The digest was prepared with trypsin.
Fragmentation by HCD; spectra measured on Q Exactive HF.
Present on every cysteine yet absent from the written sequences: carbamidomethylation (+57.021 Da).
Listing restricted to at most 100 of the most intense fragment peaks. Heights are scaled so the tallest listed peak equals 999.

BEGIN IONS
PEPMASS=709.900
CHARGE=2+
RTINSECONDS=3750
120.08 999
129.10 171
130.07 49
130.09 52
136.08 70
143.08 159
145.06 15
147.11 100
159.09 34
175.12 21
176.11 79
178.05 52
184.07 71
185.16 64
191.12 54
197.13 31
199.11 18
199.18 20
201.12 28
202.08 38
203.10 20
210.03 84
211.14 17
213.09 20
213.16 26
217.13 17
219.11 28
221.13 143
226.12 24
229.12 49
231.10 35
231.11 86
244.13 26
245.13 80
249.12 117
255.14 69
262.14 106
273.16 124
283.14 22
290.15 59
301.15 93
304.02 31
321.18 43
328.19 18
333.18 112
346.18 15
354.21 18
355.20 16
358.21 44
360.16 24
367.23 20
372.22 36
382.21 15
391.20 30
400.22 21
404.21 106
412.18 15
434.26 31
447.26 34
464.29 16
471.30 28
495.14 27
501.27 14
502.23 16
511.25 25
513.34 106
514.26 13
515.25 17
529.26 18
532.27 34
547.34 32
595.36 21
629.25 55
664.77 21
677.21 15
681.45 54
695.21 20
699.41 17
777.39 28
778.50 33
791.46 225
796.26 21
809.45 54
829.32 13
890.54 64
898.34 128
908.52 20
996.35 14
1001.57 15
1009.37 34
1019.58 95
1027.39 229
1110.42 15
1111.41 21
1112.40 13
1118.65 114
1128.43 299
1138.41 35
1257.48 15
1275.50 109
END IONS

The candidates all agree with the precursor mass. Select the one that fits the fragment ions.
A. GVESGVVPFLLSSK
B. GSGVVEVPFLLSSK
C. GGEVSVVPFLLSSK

Option: B; peptide: GSGVVEVPFLLSSK. Looking at matched b and y ions, we get 7 for A, 13 for B and 7 for C.

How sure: high
Fragment annotation: 120.08 is imm(F); 791.46 is y7; 129.10 is y1-H2O; 273.16 is a4; 1118.65 is y10; 147.11 is y1; 1019.58 is y9; 301.15 is b4; 184.07 is b3-H2O; 890.54 is y8; 130.09 is y1-NH3; 358.21 is int PFL; 321.18 is y3; 202.08 is b3; 372.22 is a5; 547.34 is y5; 434.26 is y4; 471.30 is int PFLL; 244.13 is int SGV; 511.25 is b6-H2O; 226.12 is int SGV-H2O; 283.14 is b4-H2O; 400.22 is b5; 328.19 is int VVE; 529.26 is b6; 145.06 is b2; 1001.57 is y9-H2O; 382.21 is b5-H2O; 501.27 is a6